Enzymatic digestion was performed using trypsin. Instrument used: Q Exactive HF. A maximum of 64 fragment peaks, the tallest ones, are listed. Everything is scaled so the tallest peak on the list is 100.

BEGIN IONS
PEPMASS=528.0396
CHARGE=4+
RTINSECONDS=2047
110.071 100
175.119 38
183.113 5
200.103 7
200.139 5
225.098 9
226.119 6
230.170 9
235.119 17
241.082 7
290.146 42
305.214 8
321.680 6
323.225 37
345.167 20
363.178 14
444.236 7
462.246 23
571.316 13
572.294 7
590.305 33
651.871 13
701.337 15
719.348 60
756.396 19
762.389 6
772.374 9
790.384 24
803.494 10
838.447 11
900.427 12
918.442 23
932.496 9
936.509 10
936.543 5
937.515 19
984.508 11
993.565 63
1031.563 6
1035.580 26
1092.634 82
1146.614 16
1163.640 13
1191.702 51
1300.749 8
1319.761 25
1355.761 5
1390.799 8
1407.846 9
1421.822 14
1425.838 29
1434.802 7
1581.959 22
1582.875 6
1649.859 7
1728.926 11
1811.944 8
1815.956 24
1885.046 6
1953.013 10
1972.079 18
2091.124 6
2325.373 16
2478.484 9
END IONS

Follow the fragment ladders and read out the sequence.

Precursor: m/z 528.0396; charge: 4+; neutral mass: 2108.129 Da.

We read the y series from the C-terminus, starting from water plus a proton (19.018):
y1 175.119: +156.101 = R
y2 290.146: +115.027 = D
y 936.543: +646.397 = residues not identified by this step
y 993.565: +57.022 = G
y 1092.634: +99.069 = V
y 1191.702: +99.068 = V
y 1319.761: +128.059 = Q
y 1390.799: +71.038 = A
y 1972.079: +581.280 = residues not identified by this step
From the final y ion to the full peptide (MH+): 137.06 = H

b ladder, read from the N-terminal end, beginning with a proton (1.007):
b2 235.119: +234.112 = a gap (could be A + Y, or F + S, or H + P, in either order)
b3 363.178: +128.059 = Q
b4 462.246: +99.068 = V
b5 590.305: +128.059 = Q
b6 719.348: +129.043 = E
b7 790.384: +71.036 = A
b8 918.442: +128.058 = Q

b 235.119 plus y 1972.079 differs from the neutral mass plus two protons by 97.05 = P

Together the steps give HPQVQEAQVVG[gap 646.397]DR, with each open stretch written as its mass.

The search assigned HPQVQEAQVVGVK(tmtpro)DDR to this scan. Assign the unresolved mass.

VK(tmtpro)D weighs 646.397, for the gap of 646.397.
Calculated mass 2108.130 Da; observed 2108.129 Da.

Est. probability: 99%
Explained peaks:
y1: 175.119
y2: 290.146
y5: 936.543
y6: 993.565
y7: 1092.634
y8: 1191.702
y9: 1319.761
y10: 1390.799
y15: 1972.079
b2: 235.119
b3: 363.178
b4: 462.246
b5: 590.305
b6: 719.348
b7: 790.384
b8: 918.442
y9-NH3 2+: 651.871
b3-H2O: 345.167
b4-H2O: 444.236
b5-H2O: 572.294
b6-H2O: 701.337
b7-H2O: 772.374
b8-H2O: 900.427
a7: 762.389
int AQ: 200.103
int PQ: 226.119
imm. H: 110.071
whole tag: 305.214